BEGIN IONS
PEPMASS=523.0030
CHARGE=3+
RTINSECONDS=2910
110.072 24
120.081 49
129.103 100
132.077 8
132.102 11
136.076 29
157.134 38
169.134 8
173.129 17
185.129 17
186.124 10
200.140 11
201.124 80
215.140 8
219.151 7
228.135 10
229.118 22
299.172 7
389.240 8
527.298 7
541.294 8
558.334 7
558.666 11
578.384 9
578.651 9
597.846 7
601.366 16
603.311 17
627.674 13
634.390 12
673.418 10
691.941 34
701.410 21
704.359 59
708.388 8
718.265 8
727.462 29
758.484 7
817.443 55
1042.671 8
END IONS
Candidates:
1. LAGGIIGVKGAKIKEL - confident
PTMs: none; Elemental formula: C72H131N19O19; Monoisotopic mass: 1565.9869 Da; Share of listed intensity explained: 22%; Source protein: Heterogeneous nuclear ribonucleoprotein K (HNRNPK, P61978); Protein positions: 155-170; Observed mass: 1565.987 Da
Peaks accounted for: 132.10 (y1 +L); 389.24 (y3 +KE); 758.48 (y7); 1042.67 (y10 +GVK); 578.38 (y11^2 +I); 691.94 (y14^2 +GGI); 727.46 (y15^2 +A); 185.13 (b2 +LA); 299.17 (b4 +GG); 157.13 (a2); 228.14 (int GGI)

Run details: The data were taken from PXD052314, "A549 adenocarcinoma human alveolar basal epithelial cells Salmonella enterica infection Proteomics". Organisms in this study: Escherichia coli and Homo sapiens. Sample details: strain: A549; material: cells. These are peptides measured without any protease digest. MS instrument: Orbitrap Exploris 480 | fragmentation: HCD.